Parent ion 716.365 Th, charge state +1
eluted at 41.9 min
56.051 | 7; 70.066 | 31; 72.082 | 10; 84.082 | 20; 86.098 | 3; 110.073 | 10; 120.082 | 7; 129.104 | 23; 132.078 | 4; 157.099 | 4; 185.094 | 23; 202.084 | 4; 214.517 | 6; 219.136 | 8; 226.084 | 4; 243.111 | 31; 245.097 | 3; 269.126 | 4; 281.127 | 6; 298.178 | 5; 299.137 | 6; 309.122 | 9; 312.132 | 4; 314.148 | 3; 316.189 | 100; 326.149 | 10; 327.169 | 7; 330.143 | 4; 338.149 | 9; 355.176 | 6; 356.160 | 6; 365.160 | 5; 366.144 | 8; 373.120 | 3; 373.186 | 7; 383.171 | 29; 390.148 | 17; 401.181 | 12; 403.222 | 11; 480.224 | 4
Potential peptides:
1. AGAGGSPSL | 0.50
2. QNSAPSL | 0.35
3. NQSAPLS | 0.10
Different peptides fit this precursor.
Measured neutral mass: 715.358 Da
Annotation (first sequence): y2 219.136; y3 316.189; y4 403.222; b5 314.148; b6 401.181; y3-H2O 298.178; b6-H2O 383.171; b7-H2O 480.224; a6 373.186; int(SP-CO) 157.099; int(SP) 185.094; int(GGS) 202.084; int(GAGG) 243.111; int(GGSP) 299.137; imm(P) 70.066; imm(L/I) 86.098

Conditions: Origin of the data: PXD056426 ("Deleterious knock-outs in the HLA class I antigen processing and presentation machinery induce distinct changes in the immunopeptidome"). The sample was prepared from Homo sapiens. Measurement was carried out with no protease digestion. Spectra were recorded on Q Exactive HF using HCD fragmentation.